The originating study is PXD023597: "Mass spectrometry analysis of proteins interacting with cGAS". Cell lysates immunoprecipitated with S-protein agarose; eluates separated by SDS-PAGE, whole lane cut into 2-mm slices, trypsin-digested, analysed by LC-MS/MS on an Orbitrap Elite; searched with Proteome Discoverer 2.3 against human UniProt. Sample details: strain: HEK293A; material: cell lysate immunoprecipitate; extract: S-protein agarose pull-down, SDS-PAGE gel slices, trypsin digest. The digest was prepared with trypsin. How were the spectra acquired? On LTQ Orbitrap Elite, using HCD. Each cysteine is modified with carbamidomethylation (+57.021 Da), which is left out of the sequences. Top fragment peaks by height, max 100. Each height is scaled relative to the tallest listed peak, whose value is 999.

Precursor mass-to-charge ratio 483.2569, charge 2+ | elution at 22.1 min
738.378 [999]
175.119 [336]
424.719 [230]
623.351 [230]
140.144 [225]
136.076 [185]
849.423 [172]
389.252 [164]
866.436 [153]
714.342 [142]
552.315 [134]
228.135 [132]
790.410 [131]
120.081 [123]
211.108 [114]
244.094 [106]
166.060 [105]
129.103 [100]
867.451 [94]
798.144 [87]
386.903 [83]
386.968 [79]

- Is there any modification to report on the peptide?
  No, none.

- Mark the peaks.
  {"136.076": "immonium Y", "175.119": "y1", "211.108": "b2-NH3", "228.135": "b2", "244.094": "internal QD", "389.252": "y3", "424.719": "y7-H2O^2", "552.315": "y4", "623.351": "y5", "738.378": "y6", "866.436": "y7"}

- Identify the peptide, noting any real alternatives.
  VQDAYTLR
Estimated probability: 99%